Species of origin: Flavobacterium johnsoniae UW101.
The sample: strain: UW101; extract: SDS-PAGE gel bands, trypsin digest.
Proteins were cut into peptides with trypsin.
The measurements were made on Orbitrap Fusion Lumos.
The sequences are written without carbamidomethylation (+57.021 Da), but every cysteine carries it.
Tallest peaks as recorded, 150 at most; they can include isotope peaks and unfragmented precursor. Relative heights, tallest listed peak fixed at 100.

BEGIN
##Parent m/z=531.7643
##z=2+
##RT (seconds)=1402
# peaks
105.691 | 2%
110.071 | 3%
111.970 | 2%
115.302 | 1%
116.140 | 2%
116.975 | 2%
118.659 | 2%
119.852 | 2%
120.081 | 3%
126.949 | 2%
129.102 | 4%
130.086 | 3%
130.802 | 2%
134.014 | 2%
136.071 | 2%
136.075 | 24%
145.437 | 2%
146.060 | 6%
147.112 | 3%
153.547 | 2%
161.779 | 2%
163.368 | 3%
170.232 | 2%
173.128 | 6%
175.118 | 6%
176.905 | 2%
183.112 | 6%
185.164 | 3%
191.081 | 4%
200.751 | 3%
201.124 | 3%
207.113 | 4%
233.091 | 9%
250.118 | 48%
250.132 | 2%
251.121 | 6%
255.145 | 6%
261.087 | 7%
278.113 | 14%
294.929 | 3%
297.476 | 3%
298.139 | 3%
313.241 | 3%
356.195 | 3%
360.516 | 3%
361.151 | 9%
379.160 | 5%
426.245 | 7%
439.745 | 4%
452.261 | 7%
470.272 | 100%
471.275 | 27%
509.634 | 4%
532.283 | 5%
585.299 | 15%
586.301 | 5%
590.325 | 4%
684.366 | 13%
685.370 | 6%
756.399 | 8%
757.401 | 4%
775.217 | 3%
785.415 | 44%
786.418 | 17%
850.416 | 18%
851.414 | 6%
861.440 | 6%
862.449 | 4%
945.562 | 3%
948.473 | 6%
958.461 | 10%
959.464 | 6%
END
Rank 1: NYTVDPTPR, probability 99%
PTMs: none | Theoretical neutral mass: 1061.5142 Da | Intensity explained: 67% | Backbone bonds with an ion: 6 of 8 | Source protein: Uncharacterized protein (Fjoh_0601, A5FMD1) | Location: 1697-1705 | Species: Flavobacterium johnsoniae | Precursor neutral mass: 1061.514 Da | Order taken from the database: P6-P8
Assignments:
175.118: y1
470.272: y4
585.299: y5
684.366: y6
785.415: y7
948.473: y8
278.113: b2
379.160: b3
255.145: y2-NH3
356.195: y3-NH3
452.261: y4-H2O
261.087: b2-NH3
361.151: b3-H2O
250.118: a2
173.128: int. TV-CO
183.112: int. TV-H2O
201.124: int. TV
136.075: imm Y
251.121: a2 isotope
471.275: y4 isotope
586.301: y5 isotope
685.370: y6 isotope
786.418: y7 isotope